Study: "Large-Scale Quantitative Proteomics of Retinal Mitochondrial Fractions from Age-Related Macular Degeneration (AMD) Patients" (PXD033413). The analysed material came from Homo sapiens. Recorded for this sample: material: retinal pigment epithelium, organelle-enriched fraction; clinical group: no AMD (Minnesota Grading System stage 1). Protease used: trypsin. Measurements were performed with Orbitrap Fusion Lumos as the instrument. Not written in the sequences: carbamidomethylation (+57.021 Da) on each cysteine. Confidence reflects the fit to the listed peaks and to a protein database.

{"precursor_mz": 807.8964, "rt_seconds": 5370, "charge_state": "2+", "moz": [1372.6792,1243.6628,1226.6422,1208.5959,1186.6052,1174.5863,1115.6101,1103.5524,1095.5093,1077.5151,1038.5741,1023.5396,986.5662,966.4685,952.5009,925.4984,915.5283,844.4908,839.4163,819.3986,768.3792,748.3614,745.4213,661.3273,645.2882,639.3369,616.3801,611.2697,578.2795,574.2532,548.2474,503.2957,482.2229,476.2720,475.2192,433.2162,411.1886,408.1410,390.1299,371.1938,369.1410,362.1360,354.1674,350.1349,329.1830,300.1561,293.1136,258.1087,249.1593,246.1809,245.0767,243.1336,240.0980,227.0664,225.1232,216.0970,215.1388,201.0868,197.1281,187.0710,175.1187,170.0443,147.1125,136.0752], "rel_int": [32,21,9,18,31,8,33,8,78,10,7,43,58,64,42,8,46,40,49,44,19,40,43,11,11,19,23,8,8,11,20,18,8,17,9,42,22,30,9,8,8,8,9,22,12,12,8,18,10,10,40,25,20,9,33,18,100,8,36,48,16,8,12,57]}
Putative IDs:
  ELGEYALAEYTEVK, confident, 99%
Molecular formula: C73H111N15O26
Precursor mass error: -2.6 ppm
Bond coverage: 11 of 13
Source protein: Retinaldehyde dehydrogenase 3 (ALDH1A3, P47895)
Protein positions: 488-501
Organism: Homo sapiens
Measured neutral mass: 1613.778 Da
Identified fragments: 136.0752 immonium Y, 147.1125 y1, 215.1388 a2, 225.1232 b2-H2O, 243.1336 b2, 246.1809 y2, 300.1561 b3, 350.1349 internal GEY, 411.1886 b4-H2O, 476.2720 y4, 574.2532 b5-H2O, 639.3369 y5, 645.2882 b6-H2O, 768.3792 y6, 839.4163 y7, 952.5009 y8, 1023.5396 y9, 1186.6052 y10